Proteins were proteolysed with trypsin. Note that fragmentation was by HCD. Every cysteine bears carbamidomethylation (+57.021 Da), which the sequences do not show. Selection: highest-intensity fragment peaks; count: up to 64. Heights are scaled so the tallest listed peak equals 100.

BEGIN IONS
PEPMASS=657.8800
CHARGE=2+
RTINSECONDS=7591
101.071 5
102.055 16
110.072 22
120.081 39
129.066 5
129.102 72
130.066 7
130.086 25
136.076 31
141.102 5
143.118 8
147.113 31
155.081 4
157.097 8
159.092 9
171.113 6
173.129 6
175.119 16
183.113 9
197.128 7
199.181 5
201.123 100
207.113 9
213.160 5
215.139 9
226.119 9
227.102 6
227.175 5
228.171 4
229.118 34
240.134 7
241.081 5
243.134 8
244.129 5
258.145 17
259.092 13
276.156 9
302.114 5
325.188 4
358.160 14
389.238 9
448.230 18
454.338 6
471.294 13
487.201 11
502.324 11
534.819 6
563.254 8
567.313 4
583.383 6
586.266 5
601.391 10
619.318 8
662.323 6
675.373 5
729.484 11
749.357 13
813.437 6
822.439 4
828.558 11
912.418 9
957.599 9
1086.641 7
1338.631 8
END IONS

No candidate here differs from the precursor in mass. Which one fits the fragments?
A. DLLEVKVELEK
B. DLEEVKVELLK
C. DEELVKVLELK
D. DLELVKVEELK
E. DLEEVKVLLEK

(E)

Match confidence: very high
What each peak is:
* 102.055 = imm. E
* 129.102 = y1-H2O
* 130.086 = y1-NH3
* 147.113 = y1
* 199.181 = internal LL-CO
* 201.123 = a2
* 213.160 = internal VL
* 215.139 = internal LE-CO
* 227.175 = internal LL
* 228.171 = internal VK
* 229.118 = b2
* 241.081 = internal EE-H2O
* 243.134 = internal LE
* 258.145 = y2-H2O
* 259.092 = internal EE
* 276.156 = y2
* 358.160 = b3
* 389.238 = y3
* 454.338 = internal KVLL
* 487.201 = b4
* 502.324 = y4
* 534.819 = y9-H2O²⁺
* 583.383 = y5-H2O
* 586.266 = b5
* 601.391 = y5
* 729.484 = y6
* 813.437 = b7
* 828.558 = y7
* 957.599 = y8
* 1086.641 = y9